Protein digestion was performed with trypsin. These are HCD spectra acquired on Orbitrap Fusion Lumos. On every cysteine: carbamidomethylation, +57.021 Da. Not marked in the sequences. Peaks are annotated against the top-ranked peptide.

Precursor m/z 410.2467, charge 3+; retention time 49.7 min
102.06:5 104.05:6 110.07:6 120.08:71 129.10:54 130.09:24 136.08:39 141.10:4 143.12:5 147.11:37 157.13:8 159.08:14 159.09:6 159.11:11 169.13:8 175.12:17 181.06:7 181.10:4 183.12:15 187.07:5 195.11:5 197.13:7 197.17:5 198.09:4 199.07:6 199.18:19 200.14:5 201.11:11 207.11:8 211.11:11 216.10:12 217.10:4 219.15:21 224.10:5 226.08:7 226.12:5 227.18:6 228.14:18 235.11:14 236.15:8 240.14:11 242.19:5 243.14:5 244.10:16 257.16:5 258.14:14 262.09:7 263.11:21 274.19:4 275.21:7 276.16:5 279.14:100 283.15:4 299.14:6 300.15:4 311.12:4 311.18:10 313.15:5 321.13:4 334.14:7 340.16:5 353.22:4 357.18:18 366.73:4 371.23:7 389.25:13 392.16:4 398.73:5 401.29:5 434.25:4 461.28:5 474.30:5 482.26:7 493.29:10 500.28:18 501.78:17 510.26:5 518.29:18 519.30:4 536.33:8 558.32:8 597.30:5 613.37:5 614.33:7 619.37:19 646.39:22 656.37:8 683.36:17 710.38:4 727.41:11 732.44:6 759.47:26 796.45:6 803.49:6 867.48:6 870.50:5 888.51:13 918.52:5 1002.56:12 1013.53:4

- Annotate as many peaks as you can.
  y_1 +K at 147.11 | y_2 +E at 276.16 | y_3 +I at 389.25 | y_4 +E at 518.29 | y_5 +K at 646.39 | y_6 +L at 759.47 | y_7 +E at 888.51 | y_8 +N at 1002.56 | y_8++ at 501.78 | y_9++ +L at 558.32 | b_2 +IL at 227.18 | y_1-H2O at 129.10 | y_1-NH3 at 130.09 | y_2-H2O at 258.14 | y_3-H2O at 371.23 | y_4-H2O at 500.28 | y_7-H2O at 870.50 | a_2 at 199.18 | int(LNE) at 357.18 | imm(E) at 102.06

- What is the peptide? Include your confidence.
  - ILNELKEIEK (firm)

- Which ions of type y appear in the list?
  y1, y2, y3, y4, y5, y6, y7, y8 and y9.

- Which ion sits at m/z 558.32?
  Ion y_9++ is the peak at m/z 558.32: the last 9 residues (LNELKEIEK), charge 2+.